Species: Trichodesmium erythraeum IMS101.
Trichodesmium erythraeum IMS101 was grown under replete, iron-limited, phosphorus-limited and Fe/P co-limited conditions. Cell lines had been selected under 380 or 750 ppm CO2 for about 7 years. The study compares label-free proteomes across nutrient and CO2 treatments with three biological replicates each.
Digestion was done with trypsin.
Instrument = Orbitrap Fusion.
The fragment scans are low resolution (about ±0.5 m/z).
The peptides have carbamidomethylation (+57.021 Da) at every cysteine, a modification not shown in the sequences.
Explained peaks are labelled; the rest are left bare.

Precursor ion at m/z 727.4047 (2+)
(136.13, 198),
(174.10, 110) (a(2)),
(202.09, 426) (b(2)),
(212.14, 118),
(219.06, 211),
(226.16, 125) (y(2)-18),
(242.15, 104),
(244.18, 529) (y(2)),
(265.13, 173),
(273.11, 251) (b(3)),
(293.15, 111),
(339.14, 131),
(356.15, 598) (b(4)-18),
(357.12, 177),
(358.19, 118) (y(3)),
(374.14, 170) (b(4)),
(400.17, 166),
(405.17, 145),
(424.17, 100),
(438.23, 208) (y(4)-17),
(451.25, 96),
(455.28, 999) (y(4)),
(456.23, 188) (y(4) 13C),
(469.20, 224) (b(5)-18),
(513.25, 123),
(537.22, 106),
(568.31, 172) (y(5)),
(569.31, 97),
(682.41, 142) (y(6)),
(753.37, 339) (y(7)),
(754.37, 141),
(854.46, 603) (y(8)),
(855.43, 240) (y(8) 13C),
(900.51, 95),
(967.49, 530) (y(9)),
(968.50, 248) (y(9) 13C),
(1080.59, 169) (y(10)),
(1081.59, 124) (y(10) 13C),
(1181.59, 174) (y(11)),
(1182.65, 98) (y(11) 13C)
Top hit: NSATILTANLPNPK
Estimated probability: 99%
PTMs: none | Molecular formula: C63H108N18O21 | Intensity explained: 75% | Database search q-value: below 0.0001 | Species: Trichodesmium erythraeum | Order not fixed by the main ion series: N1-S2, P13-K14